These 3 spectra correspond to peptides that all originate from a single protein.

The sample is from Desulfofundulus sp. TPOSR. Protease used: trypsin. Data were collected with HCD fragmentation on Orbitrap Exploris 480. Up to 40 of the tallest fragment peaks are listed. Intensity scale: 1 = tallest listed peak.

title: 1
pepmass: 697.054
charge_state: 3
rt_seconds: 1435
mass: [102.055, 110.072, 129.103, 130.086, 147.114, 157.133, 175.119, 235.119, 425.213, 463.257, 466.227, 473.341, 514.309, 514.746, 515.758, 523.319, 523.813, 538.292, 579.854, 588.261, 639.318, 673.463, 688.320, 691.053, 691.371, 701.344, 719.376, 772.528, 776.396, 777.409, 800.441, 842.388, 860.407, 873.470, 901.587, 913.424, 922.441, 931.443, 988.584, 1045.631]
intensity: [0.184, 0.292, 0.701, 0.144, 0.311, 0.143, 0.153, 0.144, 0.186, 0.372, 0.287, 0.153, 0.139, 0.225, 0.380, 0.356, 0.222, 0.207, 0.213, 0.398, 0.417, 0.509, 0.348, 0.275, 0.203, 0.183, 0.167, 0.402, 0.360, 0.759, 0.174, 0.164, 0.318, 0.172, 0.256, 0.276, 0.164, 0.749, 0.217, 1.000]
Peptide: ETIKDGSEAIGSEVSIKVVK
How sure: 99%
Other candidates: -
Fragment assignments:
147.114,y1+
473.341,y4+
673.463,y6+
772.528,y7+
901.587,y8+
988.584,y9+
1045.631,y10+
523.319,y10++
579.854,y11++
873.470,y17++
860.407,b8+
931.443,b9+
466.227,b9++
129.103,y1-H2O+
130.086,y1-NH3+
514.309,y10-H2O++
800.441,y16-H2O++
842.388,b8-H2O+
913.424,b9-H2O+
102.055,a1+
691.053,p-H2O+++
691.371,p-NH3+++

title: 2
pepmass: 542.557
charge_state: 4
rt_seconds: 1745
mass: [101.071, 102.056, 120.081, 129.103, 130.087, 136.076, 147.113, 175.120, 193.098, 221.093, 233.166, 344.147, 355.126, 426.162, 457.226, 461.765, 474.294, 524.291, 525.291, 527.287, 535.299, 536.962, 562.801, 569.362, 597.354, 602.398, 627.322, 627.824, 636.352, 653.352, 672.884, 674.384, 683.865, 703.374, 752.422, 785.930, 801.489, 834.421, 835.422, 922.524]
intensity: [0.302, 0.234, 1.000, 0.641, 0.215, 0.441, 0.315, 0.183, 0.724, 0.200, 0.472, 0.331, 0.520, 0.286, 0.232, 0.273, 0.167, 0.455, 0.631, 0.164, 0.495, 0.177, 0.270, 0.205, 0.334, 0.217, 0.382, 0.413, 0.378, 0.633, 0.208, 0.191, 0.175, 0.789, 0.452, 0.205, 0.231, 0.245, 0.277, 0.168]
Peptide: FLKAHPEMVAELAQKVVEK
How sure: 98%
Other candidates: -
Fragment assignments:
147.113,y1+
474.294,y4+
801.489,y7+
672.884,y12++
785.930,y14++
524.291,y14+++
636.352,y17+++
597.354,b5+
527.287,b9++
562.801,b10++
627.322,b11++
683.865,b12++
129.103,y1-H2O+
130.087,y1-NH3+
233.166,a2+
569.362,a5+
101.071,imm. Q
102.056,imm. E
120.081,imm. F
627.824,b11++ isotope

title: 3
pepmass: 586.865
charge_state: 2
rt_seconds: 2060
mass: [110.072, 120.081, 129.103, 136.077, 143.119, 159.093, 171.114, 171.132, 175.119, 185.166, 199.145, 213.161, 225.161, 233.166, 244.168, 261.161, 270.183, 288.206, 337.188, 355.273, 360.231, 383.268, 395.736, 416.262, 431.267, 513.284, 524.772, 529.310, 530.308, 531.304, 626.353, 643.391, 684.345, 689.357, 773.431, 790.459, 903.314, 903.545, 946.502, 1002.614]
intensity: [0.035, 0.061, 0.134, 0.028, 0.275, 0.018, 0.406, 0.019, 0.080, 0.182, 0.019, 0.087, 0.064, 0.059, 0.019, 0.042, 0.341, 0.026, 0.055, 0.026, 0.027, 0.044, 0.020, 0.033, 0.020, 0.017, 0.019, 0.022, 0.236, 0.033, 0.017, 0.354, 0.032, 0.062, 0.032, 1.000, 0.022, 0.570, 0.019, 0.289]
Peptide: AVVIFINQLR
How sure: 99%
Other candidates: -
Fragment assignments:
175.119,y1+
288.206,y2+
416.262,y3+
530.308,y4+
643.391,y5+
790.459,y6+
395.736,y6++
903.545,y7+
1002.614,y8+
171.114,b2+
270.183,b3+
383.268,b4+
513.284,y4-NH3+
773.431,y6-NH3+
143.119,a2+
355.273,a4+
185.166,int VI-CO
199.145,int VV
213.161,int VI
233.166,int IF-CO
261.161,int IF
360.231,int VIF
120.081,imm. F

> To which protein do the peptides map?
Protein RecA (recA, A0A1M6KZH3, Desulfofundulus thermosubterraneus).

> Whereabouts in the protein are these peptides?
AVVIFINQLR (193-202), ETIKDGSEAIGSEVSIKVVK (238-257), FLKAHPEMVAELAQKVVEK (317-335).

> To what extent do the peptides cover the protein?
The peptides cover 49 of the 364 residues, i.e. 13%.